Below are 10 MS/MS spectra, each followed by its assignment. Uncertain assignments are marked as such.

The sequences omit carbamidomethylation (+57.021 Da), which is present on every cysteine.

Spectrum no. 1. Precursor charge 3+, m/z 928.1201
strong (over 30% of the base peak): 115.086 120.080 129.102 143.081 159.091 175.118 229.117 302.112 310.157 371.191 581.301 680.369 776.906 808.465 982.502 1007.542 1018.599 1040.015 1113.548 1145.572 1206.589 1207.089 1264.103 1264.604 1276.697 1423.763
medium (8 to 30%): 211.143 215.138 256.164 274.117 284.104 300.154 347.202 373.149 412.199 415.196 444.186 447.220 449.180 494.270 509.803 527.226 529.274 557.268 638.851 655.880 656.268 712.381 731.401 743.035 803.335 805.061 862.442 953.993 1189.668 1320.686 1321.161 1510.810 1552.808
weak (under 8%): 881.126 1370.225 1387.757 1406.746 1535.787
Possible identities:
#1 AAIDWFDGK(bio)EFSGNPIKVSFATR - high, 90%
Peak annotations: 1113.55 (y18++) | 1040.02 (y17++) | 982.50 (y16++) | 1264.60 (y20++ 13C) | 581.30 (y5) | 1018.60 (y9) | 159.09 (imm W) | 1207.09 (y19++ 13C) | 680.37 (y6) | 143.08 (b2) | 808.47 (y7) | 1264.10 (y20++) | 371.19 (b4) | 115.09 (a2) | 120.08 (imm F) | 1206.59 (y19++) | 175.12 (y1) | 1276.70 (y12) | 302.11 (internal DW) | 229.12 (internal ID) | 1423.76 (y13) | 776.91 (y14++) | 1189.67 (y11) | 274.12 (internal DW-CO) | 1552.81 (y14) | 712.38 (y13++) | 527.23 (internal DGK(bio)) | 256.16 (b3) | 529.27 (a5) | 211.14 (internal PI) | 638.85 (y12++) | 509.80 (y9++) | 557.27 (b5) | 300.15 (internal AID) | 953.99 (y15++) | 494.27 (y4) | 347.20 (y3) | 412.20 (internal GK(bio)) | 656.27 (internal DGK(bio)E) | 449.18 (internal DWF) | 415.20 (internal IDW) | 1406.75 (y13-NH3) | 1535.79 (y14-NH3)

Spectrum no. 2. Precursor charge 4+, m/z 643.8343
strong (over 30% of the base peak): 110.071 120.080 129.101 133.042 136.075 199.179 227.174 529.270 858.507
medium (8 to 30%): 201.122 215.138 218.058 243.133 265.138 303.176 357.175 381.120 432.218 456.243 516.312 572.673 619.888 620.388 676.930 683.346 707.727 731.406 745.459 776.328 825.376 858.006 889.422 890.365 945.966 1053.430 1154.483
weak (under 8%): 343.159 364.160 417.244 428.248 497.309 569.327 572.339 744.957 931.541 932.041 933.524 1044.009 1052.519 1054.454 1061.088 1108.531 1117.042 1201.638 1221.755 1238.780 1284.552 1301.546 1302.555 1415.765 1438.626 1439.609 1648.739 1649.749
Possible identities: no reliable match

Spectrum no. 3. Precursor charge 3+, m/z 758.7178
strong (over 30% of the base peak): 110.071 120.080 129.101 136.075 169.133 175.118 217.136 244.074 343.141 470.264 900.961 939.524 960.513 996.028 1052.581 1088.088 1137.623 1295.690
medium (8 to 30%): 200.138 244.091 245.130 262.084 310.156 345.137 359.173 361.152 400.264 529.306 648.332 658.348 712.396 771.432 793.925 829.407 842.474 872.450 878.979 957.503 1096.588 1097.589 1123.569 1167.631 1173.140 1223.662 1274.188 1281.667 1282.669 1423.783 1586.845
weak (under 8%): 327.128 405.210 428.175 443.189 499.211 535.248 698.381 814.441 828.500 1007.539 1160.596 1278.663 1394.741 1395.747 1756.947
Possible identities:
#1 CTVIGGSGFLGQHMVEQ(deam)LLAR - moderate, 70%
#2 CTVIGGSGFLGQ(deam)HMVEQLLAR - very low, 5%
The peaks do not settle the modification site.
Peak annotations (top candidate): 120.08 (imm F) | 960.51 (y8) | 900.96 (y17++) | 175.12 (y1) | 343.14 (b3-H2O) | 244.07 (b2-H2O) | 110.07 (imm H) | 957.50 (y18++) | 262.08 (b2) | 1282.67 (y11) | 361.15 (b3) | 1097.59 (y9) | 712.40 (y6-H2O) | 872.45 (y16++) | 1395.75 (y12) | 698.38 (y12++)

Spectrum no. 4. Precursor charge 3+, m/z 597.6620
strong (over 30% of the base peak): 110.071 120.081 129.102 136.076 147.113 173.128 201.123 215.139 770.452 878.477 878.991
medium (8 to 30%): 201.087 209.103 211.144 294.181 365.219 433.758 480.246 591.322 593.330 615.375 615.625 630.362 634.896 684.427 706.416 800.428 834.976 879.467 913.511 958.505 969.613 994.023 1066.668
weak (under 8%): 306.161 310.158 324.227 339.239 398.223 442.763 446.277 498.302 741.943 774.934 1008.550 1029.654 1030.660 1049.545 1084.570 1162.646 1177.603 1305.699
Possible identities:
#1 ELNKKEAVGDLLDAFK as its M+1 isotope - high, 95%
Peak annotations: 129.10 (y1-H2O) | 120.08 (imm F) | 147.11 (y1) | 215.14 (a2) | 593.33 (y5) | 365.22 (y3) | 480.25 (y4) | 294.18 (y2) | 706.42 (y6) | 591.32 (prec-H2O+++) | 398.22 (b7-H2O++) | 1177.60 (y11) | 1084.57 (b10) | 1305.70 (y12)

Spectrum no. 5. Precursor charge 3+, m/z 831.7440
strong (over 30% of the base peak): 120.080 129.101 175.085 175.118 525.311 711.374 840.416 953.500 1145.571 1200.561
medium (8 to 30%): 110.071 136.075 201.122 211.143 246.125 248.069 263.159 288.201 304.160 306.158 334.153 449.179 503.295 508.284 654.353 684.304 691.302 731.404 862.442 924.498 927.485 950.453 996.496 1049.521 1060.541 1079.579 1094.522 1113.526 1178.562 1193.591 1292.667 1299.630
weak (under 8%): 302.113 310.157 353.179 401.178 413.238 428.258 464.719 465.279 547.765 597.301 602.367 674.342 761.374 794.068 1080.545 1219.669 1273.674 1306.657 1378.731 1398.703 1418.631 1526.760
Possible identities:
#1 FWDLEKFQVVSCIEGEPGPVR as its M+1 isotope - very high, 99%
Peak annotations: 525.31 (y5) | 120.08 (imm F) | 840.42 (y8) | 711.37 (y7) | 1200.56 (y11) | 953.50 (y9) | 175.12 (y1) | 306.16 (a2) | 1193.59 (b9) | 334.15 (b2) | 449.18 (b3) | 1113.53 (y10) | 1094.52 (b8) | 1299.63 (y12) | 248.07 (internal SC) | 263.16 (y5++) | 508.28 (y5-NH3) | 691.30 (b5) | 654.35 (y6) | 503.30 (internal KFQV) | 1292.67 (b10) | 547.77 (b8++) | 597.30 (b9++) | 428.26 (y4) | 302.11 (internal WD) | 1398.70 (y13) | 1526.76 (y14)

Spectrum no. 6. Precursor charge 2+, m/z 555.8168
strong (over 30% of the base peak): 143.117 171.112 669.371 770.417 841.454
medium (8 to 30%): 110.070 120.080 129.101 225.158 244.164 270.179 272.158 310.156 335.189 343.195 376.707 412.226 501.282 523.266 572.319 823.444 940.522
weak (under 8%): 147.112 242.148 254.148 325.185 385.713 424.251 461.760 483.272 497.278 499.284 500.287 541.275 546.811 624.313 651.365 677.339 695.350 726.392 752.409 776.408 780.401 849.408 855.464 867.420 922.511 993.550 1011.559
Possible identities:
#1 VAVATPAK(bio)K - high, 90%
Peak annotations: 669.37 (y4) | 171.11 (b2) | 841.45 (y6) | 770.42 (y5) | 143.12 (a2) | 270.18 (b3) | 501.28 (y2) | 940.52 (y7) | 129.10 (y1-H2O) | 523.27 (internal PAK(bio)) | 335.19 (y4++) | 823.44 (y6-H2O) | 572.32 (y3) | 376.71 (y5-H2O++) | 272.16 (internal VAT) | 412.23 (y6-H2O++) | 343.20 (internal AVAT) | 147.11 (y1) | 461.76 (y7-H2O++) | 254.15 (internal VAT-H2O) | 385.71 (y5++) | 1011.56 (y8) | 242.15 (internal AVA) | 752.41 (y5-H2O) | 483.27 (y2-H2O) | 624.31 (internal TPAK(bio)) | 922.51 (y7-H2O) | 497.28 (y8-H2O++) | 424.25 (b5-H2O) | 546.81 (prec-H2O++) | 993.55 (y8-H2O)

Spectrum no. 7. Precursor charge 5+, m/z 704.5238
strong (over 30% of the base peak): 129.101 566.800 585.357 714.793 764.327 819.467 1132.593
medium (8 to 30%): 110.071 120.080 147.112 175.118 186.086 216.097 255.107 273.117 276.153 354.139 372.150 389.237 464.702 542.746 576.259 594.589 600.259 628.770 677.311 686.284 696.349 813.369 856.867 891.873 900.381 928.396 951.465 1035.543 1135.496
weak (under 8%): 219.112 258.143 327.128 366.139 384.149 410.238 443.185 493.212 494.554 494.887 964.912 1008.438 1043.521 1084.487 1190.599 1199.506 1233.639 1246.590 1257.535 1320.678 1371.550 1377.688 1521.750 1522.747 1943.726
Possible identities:
#1 NRGSGFGHN(deam)GVDGNGVGQSQAGSGSTPSEPHPVLEK - moderate, 80%
#2 N(deam)RGSGFGHNGVDGNGVGQSQAGSGSTPSEPHPVLEK - very low, 5%
The peaks do not settle the modification site.
Peak annotations (top candidate): 1132.59 (y10) | 566.80 (y10++) | 129.10 (y1-H2O) | 819.47 (y7) | 585.36 (y5) | 600.26 (b12++) | 216.10 (internal QS) | 186.09 (internal GQ) | 813.37 (b8) | 147.11 (y1) | 628.77 (b13++) | 110.07 (imm H) | 120.08 (imm F) | 928.40 (b9) | 464.70 (b9++) | 255.11 (internal GQS-H2O) | 542.75 (b11++) | 389.24 (y3) | 1035.54 (y9) | 273.12 (internal GQS) | 276.15 (y2) | 258.14 (y2-H2O) | 1233.64 (y11) | 410.24 (y7++) | 493.21 (b10++) | 1199.51 (b12) | 1084.49 (b11) | 1377.69 (y13) | 1320.68 (y12) | 1522.75 (y15 13C) | 1521.75 (y15)

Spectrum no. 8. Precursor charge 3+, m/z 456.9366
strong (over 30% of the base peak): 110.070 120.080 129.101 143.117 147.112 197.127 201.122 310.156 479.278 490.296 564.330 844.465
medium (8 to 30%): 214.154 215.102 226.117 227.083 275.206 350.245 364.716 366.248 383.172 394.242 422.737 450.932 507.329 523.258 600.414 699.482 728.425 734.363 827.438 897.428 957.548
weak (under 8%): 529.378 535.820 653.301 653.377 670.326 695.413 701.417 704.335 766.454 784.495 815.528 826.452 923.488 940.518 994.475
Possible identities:
#1 QIGIIK(bio)TNKK - high, 90%
Peak annotations: 129.10 (y1-H2O) | 479.28 (y6++) | 564.33 (y8++) | 147.11 (y1) | 844.47 (y5) | 490.30 (y4) | 450.93 (prec-H2O+++) | 394.24 (b4-H2O) | 214.15 (a2) | 957.55 (y6) | 422.74 (y5++) | 275.21 (y2) | 507.33 (b5-H2O) | 827.44 (y5-NH3) | 535.82 (y7++) | 826.45 (y5-H2O) | 940.52 (y6-NH3)

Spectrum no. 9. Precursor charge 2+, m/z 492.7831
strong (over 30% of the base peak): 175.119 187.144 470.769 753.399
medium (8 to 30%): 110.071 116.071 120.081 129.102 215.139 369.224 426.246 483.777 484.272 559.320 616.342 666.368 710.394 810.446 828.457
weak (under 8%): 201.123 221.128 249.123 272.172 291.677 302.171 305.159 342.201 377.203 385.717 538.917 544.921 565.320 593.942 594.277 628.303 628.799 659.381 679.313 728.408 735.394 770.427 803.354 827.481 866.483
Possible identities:
#1 TLSTRGPPR - very high, 99%
Peak annotations: 187.14 (a2) | 753.40 (y7-NH3) | 175.12 (y1) | 483.78 (prec-H2O++) | 426.25 (y4) | 215.14 (b2) | 666.37 (y6-NH3) | 484.27 (prec-NH3++) | 616.34 (b6) | 810.45 (b8) | 559.32 (b5) | 369.22 (y3) | 565.32 (y5-NH3) | 866.48 (y8-NH3) | 385.72 (y7++) | 770.43 (y7) | 377.20 (y7-NH3++) | 342.20 (y6++) | 302.17 (b3) | 291.68 (y5++) | 272.17 (y2) | 201.12 (internal LS)

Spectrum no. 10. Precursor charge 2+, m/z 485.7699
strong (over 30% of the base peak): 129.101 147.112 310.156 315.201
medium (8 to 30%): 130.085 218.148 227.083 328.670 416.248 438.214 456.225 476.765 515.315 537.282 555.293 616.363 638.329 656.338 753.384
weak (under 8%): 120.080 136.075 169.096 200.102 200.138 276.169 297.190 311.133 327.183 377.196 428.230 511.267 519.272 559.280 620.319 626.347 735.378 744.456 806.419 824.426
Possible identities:
#1 K(bio)TVTPAK - moderate, 80%
Peak annotations: 315.20 (y3) | 147.11 (y1) | 129.10 (y1-H2O) | 638.33 (b4-H2O) | 656.34 (b4) | 130.09 (y1-NH3) | 416.25 (y4) | 555.29 (b3) | 218.15 (y2) | 616.36 (y6) | 476.77 (prec-H2O++) | 456.23 (b2) | 515.32 (y5) | 537.28 (b3-H2O) | 753.38 (b5) | 438.21 (b2-H2O) | 328.67 (b4++) | 169.10 (internal PA) | 377.20 (b5++) | 327.18 (a1) | 428.23 (a2) | 806.42 (b6-H2O) | 824.43 (b6) | 200.14 (y2-H2O) | 297.19 (y3-H2O) | 735.38 (b5-H2O)

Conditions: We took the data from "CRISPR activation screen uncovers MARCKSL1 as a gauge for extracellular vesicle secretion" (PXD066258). The biological source of the sample is Homo sapiens. The protein sample was treated with trypsin for digestion. For these spectra the fragmentation method was HCD.